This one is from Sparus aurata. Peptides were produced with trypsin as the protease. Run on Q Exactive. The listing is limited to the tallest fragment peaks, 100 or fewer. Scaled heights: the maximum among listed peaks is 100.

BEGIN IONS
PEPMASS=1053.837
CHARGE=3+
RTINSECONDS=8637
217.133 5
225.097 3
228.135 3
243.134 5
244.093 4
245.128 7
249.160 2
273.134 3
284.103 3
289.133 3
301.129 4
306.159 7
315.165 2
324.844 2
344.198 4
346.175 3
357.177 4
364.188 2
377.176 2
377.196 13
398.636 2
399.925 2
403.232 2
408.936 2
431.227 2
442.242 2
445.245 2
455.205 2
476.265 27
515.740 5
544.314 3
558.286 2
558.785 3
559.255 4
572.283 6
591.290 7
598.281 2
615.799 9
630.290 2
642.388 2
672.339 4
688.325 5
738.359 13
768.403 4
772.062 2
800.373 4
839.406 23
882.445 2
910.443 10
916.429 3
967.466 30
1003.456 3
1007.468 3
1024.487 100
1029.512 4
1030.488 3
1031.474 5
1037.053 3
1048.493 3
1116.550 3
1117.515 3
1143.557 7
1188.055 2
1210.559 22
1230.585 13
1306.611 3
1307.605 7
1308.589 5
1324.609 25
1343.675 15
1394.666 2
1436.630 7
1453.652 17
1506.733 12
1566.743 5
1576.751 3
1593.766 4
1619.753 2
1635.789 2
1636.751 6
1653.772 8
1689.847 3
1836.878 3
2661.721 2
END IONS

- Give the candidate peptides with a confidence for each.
  ISPFVSHNFSNLYSLENWGGATFDVAMR, probability 99%

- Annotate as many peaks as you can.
  306.159 -> y2; 377.196 -> y3; 476.265 -> y4; 591.290 -> y5; 738.359 -> y6; 839.406 -> y7; 910.443 -> y8; 967.466 -> y9; 1024.487 -> y10; 1210.559 -> y11; 1324.609 -> y12; 1453.652 -> y13; 1566.743 -> y14; 1653.772 -> y15; 1308.589 -> y23++; 445.245 -> b4; 544.314 -> b5; 768.403 -> b7; 882.445 -> b8; 1029.512 -> b9; 1116.550 -> b10; 1230.585 -> b11; 615.799 -> b11++; 1343.675 -> b12; 672.339 -> b12++; 1506.733 -> b13; 1593.766 -> b14; 289.133 -> y2-NH3; 1007.468 -> y10-NH3; 1306.611 -> y12-H2O; 1436.630 -> y13-NH3; 1636.751 -> y15-NH3; 1576.751 -> b14-NH3; 217.133 -> internal PF-CO; 225.097 -> internal SH; 228.135 -> internal NL; 243.134 -> internal LE; 244.093 -> internal EN; 245.128 -> internal PF; 273.134 -> internal NW-CO; 301.129 -> internal NW; 315.165 -> internal SNL; 344.198 -> internal PFV; 346.175 -> internal LYS-H2O; 357.177 -> internal LEN; 364.188 -> internal LYS; 431.227 -> internal SPFV

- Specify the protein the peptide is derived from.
  Pyruvate carboxylase (PC, A0A671YZ76), residues 597 to 624.

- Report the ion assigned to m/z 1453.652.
  m/z 1453.652 is labelled y13, which refers to the last 13 residues (ENWGGATFDVAMR), charge 1+.

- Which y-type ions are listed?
  y2, y3, y4, y5, y6, y7, y8, y9, y10, y11, y12, y13, y14, y15 and y23.

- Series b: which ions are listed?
  b4, b5, b7, b8, b9, b10, b11, b12, b13 and b14.